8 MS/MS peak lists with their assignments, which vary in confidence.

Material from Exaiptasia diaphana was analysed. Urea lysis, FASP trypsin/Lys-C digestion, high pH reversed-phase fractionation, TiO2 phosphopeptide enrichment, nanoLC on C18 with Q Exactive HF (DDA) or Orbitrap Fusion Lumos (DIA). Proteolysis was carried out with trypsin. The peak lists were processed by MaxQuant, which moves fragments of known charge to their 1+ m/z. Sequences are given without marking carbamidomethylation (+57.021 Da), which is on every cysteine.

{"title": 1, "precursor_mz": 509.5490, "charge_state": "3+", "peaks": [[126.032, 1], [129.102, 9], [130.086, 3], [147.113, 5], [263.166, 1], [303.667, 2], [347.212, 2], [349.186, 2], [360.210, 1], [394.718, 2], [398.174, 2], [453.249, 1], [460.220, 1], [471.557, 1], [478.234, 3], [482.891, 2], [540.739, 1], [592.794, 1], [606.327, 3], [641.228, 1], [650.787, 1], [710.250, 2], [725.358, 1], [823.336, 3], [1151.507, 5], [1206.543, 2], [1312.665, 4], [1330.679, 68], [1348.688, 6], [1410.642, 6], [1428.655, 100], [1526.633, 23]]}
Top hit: S(+79.97)RSTES(+79.97)IKEAMK
Probability: 55%
Lower-ranked matches: SRS(+79.97)TES(+79.97)IKEAMK [25%]; SRST(+79.97)ES(+79.97)IKEAMK [5%]
Annotation, taking the likeliest candidate:
* 129.102 = y1-H2O
* 130.086 = y1-NH3
* 147.113 = y1
* 303.667 = y5++
* 349.186 = y3
* 360.210 = y6++
* 394.718 = y7-H3PO4++
* 460.220 = y4-H2O
* 478.234 = y4
* 540.739 = b9-H3PO4++
* 606.327 = y5
* 641.228 = b5
* 710.250 = b6-H3PO4
* 823.336 = b7-H3PO4
* 1151.507 = b10-H3PO4
* 1526.633 = prec

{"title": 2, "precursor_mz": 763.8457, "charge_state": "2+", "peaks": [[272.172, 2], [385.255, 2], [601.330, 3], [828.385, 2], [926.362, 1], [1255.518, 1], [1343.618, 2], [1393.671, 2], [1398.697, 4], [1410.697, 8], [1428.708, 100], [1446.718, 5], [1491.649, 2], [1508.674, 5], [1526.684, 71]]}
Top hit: LRGETS(+79.97)SDSELPR
Probability: 40%
Lower-ranked matches: LRGETSS(+79.97)DSELPR [35%]; LRGET(+79.97)SSDSELPR [15%]
Annotation, taking the likeliest candidate:
* 272.172 = y2
* 385.255 = y3
* 601.330 = y5
* 828.385 = b8-H3PO4
* 926.362 = b8
* 1255.518 = b11
* 1526.684 = prec

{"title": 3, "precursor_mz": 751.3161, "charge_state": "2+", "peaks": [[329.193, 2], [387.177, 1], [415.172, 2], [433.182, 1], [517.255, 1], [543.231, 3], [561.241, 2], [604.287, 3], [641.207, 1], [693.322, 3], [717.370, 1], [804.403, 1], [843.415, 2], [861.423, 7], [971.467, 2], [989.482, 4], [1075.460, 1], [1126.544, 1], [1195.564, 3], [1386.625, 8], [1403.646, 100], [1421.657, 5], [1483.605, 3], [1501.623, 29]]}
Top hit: (-17.03)-QPS(+79.97)HQGSISGMGPR
Probability: 99%
Annotation:
* 329.193 = y3
* 415.172 = b4-H3PO4
* 517.255 = y5
* 543.231 = b5-H3PO4
* 604.287 = y6
* 641.207 = b5
* 717.370 = y7
* 804.403 = y8
* 843.415 = y9-H2O
* 861.423 = y9
* 971.467 = y10-H2O
* 989.482 = y10
* 1075.460 = b11-H3PO4
* 1126.544 = y11
* 1195.564 = y12-H3PO4
* 1501.623 = prec

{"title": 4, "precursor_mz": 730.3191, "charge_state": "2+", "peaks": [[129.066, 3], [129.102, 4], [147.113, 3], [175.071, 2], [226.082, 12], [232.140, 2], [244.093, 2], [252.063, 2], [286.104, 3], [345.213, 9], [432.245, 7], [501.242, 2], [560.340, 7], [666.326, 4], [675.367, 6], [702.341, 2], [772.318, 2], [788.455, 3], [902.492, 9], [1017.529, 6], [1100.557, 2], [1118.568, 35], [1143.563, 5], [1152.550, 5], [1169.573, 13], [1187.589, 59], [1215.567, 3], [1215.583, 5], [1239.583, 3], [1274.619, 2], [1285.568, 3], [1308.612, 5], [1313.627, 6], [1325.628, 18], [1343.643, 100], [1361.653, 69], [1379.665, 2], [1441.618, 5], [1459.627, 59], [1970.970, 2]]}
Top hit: SSS(+79.97)TDNLDKSPTK
Probability: 85%
Lower-ranked matches: SSST(+79.97)DNLDKSPTK [10%]
Annotation, taking the likeliest candidate:
* 129.102 = y1-H2O
* 147.113 = y1
* 175.071 = b2
* 244.093 = b3-H3PO4
* 345.213 = y3
* 432.245 = y4
* 560.340 = y5
* 675.367 = y6
* 788.455 = y7
* 902.492 = y8
* 1017.529 = y9
* 1100.557 = y10-H2O
* 1118.568 = y10
* 1187.589 = y11-H3PO4
* 1274.619 = y12-H3PO4
* 1285.568 = y11
* 1459.627 = prec

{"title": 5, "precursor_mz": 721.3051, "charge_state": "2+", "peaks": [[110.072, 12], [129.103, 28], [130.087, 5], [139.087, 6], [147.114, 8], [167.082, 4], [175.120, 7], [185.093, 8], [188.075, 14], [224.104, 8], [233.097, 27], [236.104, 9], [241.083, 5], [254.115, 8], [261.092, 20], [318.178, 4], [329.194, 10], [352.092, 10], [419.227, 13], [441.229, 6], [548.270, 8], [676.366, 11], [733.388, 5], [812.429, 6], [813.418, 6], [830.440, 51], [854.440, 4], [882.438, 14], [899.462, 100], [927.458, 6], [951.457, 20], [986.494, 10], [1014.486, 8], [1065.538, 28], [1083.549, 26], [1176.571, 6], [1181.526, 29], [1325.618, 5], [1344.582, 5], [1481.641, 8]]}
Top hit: MEPSS(+79.97)PGKETGNK
Probability: 90%
Lower-ranked matches: MEPS(+79.97)SPGKETGNK [5%]
Annotation, taking the likeliest candidate:
* 129.103 = y1-H2O
* 130.087 = y1-NH3
* 147.114 = y1
* 167.082 = PS-H2O internal
* 185.093 = PS internal
* 233.097 = a2
* 261.092 = b2
* 318.178 = y3
* 352.092 = PSS(+79.97) internal
* 419.227 = y4
* 548.270 = y5
* 676.366 = y6
* 733.388 = y7
* 812.429 = y8-H2O
* 813.418 = y8-NH3
* 830.440 = y8
* 899.462 = y9-H3PO4
* 986.494 = y10-H3PO4
* 1083.549 = y11-H3PO4
* 1181.526 = y11

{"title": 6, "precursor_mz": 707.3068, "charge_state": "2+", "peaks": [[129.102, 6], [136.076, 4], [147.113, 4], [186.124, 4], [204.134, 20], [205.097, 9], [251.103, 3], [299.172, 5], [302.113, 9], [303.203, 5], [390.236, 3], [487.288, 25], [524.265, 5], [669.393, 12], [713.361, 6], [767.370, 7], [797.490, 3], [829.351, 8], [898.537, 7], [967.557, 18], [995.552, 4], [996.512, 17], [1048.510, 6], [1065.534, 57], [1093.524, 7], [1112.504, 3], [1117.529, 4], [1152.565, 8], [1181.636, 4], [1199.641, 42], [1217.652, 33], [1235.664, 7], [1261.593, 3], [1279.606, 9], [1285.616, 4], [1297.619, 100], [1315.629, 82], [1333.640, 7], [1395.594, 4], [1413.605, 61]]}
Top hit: YSS(+79.97)TKS(+79.97)LPSVGK
Probability: 95%
Annotation:
* 129.102 = y1-H2O
* 136.076 = Imm-Y
* 147.113 = y1
* 186.124 = y2-H2O
* 204.134 = y2
* 251.103 = b2
* 303.203 = y3
* 390.236 = y4
* 487.288 = y5
* 669.393 = y7-H3PO4
* 767.370 = y7
* 797.490 = y8-H3PO4
* 829.351 = b7-H3PO4
* 898.537 = y9-H3PO4
* 996.512 = y9
* 1065.534 = y10-H3PO4
* 1112.504 = b10-H3PO4
* 1152.565 = y11-H3PO4
* 1413.605 = prec

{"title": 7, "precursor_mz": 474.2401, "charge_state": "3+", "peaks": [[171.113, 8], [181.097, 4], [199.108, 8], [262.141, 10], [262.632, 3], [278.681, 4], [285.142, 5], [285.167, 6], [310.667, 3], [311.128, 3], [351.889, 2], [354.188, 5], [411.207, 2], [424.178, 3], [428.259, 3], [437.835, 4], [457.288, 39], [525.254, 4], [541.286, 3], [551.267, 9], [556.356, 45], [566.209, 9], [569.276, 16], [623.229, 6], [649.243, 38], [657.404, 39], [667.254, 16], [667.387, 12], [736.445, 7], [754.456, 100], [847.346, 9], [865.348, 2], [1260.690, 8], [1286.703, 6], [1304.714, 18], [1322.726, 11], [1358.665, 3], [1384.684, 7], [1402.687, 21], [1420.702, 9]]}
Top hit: RQS(+79.97)GGTPTVGRPK
Probability: 99%
Annotation:
* 171.113 = TP-CO internal
* 181.097 = TP-H2O internal
* 199.108 = TP internal
* 278.681 = y5++
* 285.142 = b6-H3PO4++
* 285.167 = b2
* 354.188 = b3-H3PO4
* 411.207 = b4-H3PO4
* 428.259 = y8++
* 457.288 = y4
* 556.356 = y5
* 566.209 = b5
* 569.276 = b6-H3PO4
* 649.243 = b6-H2O
* 657.404 = y6
* 667.254 = b6
* 736.445 = y7-H2O
* 754.456 = y7
* 847.346 = b8-H2O
* 865.348 = b8
* 1420.702 = prec

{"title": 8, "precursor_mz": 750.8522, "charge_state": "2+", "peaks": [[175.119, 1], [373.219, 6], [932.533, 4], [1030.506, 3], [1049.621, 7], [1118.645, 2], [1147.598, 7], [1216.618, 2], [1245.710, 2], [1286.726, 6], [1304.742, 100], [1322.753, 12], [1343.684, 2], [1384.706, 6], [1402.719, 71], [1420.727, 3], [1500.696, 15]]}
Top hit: SVS(+79.97)PIRQLS(+79.97)PTR
Probability: 60%
Lower-ranked matches: S(+79.97)VSPIRQLS(+79.97)PTR [25%]
Annotation, taking the likeliest candidate:
* 175.119 = y1
* 373.219 = y3
* 1030.506 = b9-H3PO4
* 1049.621 = y9-H3PO4
* 1147.598 = y9
* 1216.618 = y10-H3PO4
* 1500.696 = prec